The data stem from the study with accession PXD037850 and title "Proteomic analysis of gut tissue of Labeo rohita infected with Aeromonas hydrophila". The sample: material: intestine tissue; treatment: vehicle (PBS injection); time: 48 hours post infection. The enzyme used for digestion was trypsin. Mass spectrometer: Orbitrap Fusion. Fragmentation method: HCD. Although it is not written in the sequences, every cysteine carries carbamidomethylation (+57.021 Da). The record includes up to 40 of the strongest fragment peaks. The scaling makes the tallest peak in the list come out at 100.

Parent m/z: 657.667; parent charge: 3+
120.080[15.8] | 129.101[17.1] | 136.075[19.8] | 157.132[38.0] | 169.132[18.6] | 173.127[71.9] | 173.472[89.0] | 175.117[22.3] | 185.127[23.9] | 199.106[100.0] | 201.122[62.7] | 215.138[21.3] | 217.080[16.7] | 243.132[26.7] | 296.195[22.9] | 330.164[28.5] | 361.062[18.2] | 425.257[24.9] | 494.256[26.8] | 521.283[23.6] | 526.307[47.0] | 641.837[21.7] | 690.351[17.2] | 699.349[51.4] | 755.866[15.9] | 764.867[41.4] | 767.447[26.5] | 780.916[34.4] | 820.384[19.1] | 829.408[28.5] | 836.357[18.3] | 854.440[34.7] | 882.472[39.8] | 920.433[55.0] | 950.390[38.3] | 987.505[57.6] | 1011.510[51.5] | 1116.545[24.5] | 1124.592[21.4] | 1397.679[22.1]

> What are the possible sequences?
{"ISIEMN[Deamidated]GTLEDQLTHLR": "99%"}

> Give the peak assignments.
* 175.12 = y1
* 425.26 = y3
* 526.31 = y4
* 767.45 = y6
* 882.47 = y7
* 1011.51 = y8
* 1124.59 = y9
* 641.84 = y11^2
* 1397.68 = y12
* 699.35 = y12^2
* 764.87 = y13^2
* 201.12 = b2
* 690.35 = y12-H2O^2
* 755.87 = y13-H2O^2
* 820.38 = y14-H2O^2
* 920.43 = y16-H2O^2
* 296.20 = b3-H2O
* 173.13 = a2
* 215.14 = internal TL
* 243.13 = internal IE
* 330.16 = internal SIE

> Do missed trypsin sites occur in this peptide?
Count: 0.